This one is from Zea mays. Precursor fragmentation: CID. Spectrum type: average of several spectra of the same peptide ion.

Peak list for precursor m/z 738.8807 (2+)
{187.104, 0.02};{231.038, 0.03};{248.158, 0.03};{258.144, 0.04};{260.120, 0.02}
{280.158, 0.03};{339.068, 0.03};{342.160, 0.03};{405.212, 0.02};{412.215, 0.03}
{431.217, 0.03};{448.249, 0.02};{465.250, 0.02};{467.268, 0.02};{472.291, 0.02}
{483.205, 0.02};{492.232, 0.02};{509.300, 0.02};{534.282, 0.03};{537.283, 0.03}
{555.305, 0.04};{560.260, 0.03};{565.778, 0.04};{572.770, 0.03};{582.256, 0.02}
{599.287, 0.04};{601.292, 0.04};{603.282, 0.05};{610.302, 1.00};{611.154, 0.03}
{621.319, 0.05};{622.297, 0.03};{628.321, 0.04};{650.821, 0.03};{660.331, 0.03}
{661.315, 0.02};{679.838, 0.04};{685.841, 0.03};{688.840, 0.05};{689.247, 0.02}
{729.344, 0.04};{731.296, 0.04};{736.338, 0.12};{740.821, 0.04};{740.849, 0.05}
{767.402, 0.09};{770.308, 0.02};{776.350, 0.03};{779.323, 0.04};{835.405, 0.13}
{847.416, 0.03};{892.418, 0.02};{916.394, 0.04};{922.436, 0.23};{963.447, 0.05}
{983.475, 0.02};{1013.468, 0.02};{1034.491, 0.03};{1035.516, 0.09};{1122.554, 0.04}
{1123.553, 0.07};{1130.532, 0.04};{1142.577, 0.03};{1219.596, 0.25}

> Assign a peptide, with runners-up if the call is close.
TGVPSLSVDSSAQTK (very strong, 99%)

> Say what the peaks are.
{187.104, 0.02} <internal-SV>;{231.038, 0.03} <?>;{248.158, 0.03} <y2>;{258.144, 0.04} <b3>;{260.120, 0.02} <?>
{280.158, 0.03} <?>;{339.068, 0.03} <?>;{342.160, 0.03} <?>;{405.212, 0.02} <?>;{412.215, 0.03} <?>
{431.217, 0.03} <?>;{448.249, 0.02} <?>;{465.250, 0.02} <?>;{467.268, 0.02} <?>;{472.291, 0.02} <?>
{483.205, 0.02} <?>;{492.232, 0.02} <?>;{509.300, 0.02} <?>;{534.282, 0.03} <y5>;{537.283, 0.03} <?>
{555.305, 0.04} <b6>;{560.260, 0.03} <?>;{565.778, 0.04} <?>;{572.770, 0.03} <?>;{582.256, 0.02} <?>
{599.287, 0.04} <internal-PSLSVD>;{601.292, 0.04} <y12-H2O++>;{603.282, 0.05} <?>;{610.302, 1.00} <y12++>;{611.154, 0.03} <?>
{621.319, 0.05} <y6>;{622.297, 0.03} <?>;{628.321, 0.04} <?>;{650.821, 0.03} <y13-H2O++>;{660.331, 0.03} <?>
{661.315, 0.02} <?>;{679.838, 0.04} <y14-NH3++>;{685.841, 0.03} <?>;{688.840, 0.05} <?>;{689.247, 0.02} <?>
{729.344, 0.04} <?>;{731.296, 0.04} <?>;{736.338, 0.12} <y7>;{740.821, 0.04} <?>;{740.849, 0.05} <?>
{767.402, 0.09} <?>;{770.308, 0.02} <?>;{776.350, 0.03} <?>;{779.323, 0.04} <?>;{835.405, 0.13} <y8>
{847.416, 0.03} <?>;{892.418, 0.02} <?>;{916.394, 0.04} <?>;{922.436, 0.23} <y9>;{963.447, 0.05} <?>
{983.475, 0.02} <?>;{1013.468, 0.02} <?>;{1034.491, 0.03} <?>;{1035.516, 0.09} <y10>;{1122.554, 0.04} <y11>
{1123.553, 0.07} <?>;{1130.532, 0.04} <?>;{1142.577, 0.03} <?>;{1219.596, 0.25} <y12>

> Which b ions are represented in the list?
b3 and b6.

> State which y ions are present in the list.
y2, y5, y6, y7, y8, y9, y10, y11 and y12.

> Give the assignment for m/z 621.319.
The annotation at m/z 621.319 is y6, which stands for the last 6 residues (SSAQTK), charge 1+.